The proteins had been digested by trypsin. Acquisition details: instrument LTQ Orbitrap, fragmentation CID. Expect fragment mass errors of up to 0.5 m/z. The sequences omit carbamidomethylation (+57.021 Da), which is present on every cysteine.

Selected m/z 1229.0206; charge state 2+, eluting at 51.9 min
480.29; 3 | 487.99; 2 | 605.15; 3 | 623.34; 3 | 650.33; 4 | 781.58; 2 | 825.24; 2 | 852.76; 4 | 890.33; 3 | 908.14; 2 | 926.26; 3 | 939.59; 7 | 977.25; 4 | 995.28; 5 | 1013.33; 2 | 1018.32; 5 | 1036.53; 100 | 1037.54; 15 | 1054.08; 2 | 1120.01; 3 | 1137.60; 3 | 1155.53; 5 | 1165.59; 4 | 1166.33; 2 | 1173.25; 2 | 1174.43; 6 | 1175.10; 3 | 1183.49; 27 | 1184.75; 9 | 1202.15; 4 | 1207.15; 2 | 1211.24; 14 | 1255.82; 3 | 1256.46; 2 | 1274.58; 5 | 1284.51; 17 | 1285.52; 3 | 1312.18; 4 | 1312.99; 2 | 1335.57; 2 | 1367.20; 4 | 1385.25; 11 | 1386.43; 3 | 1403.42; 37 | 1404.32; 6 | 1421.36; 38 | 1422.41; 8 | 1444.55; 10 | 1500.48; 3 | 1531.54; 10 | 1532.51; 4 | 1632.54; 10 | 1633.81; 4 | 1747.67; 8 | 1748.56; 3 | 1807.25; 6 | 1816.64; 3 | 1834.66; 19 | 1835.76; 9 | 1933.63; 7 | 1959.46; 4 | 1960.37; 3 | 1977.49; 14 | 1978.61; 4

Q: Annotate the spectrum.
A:
* 480.29 = y3
* 650.33 = y5
* 939.59 = y8
* 1036.53 = y9
* 1183.49 = y10
* 1284.51 = y11
* 1444.55 = y12
* 1531.54 = y13
* 1632.54 = y14
* 1747.67 = y15
* 1834.66 = y16
* 1933.63 = y17
* 1120.01 = y20^2
* 623.34 = b6
* 825.24 = b8
* 926.26 = b9
* 1013.33 = b10
* 1173.25 = b11
* 1421.36 = b13
* 1977.49 = b19
* 1018.32 = y9-H2O
* 1165.59 = y10-H2O
* 1166.33 = y10-NH3
* 1816.64 = y16-H2O
* 605.15 = b6-H2O
* 908.14 = b9-H2O
* 995.28 = b10-H2O
* 1256.46 = b12-H2O
* 1403.42 = b13-H2O
* 1500.48 = b14-H2O
* 1037.54 = y9 isotope
* 1285.52 = y11 isotope
* 1404.32 = b13-H2O isotope
* 1422.41 = b13 isotope
* 1532.51 = y13 isotope
* 1748.56 = y15 isotope
* 1835.76 = y16 isotope
* 1978.61 = b19 isotope

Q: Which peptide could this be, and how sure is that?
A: SMSSMVSDTSCTFPSSDGIFWK (0.99)

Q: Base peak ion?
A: The peak at m/z 1036.53 is assigned to y9, which represents the last 9 residues (PSSDGIFWK), charge 1+.

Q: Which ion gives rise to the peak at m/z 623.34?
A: mz=623.34; ion=b6; description=the first 6 residues (SMSSMV), charge 1+

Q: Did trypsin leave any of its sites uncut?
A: No site was missed.

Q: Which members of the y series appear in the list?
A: y3, y5, y8, y9, y10, y11, y12, y13, y14, y15, y16, y17 and y20.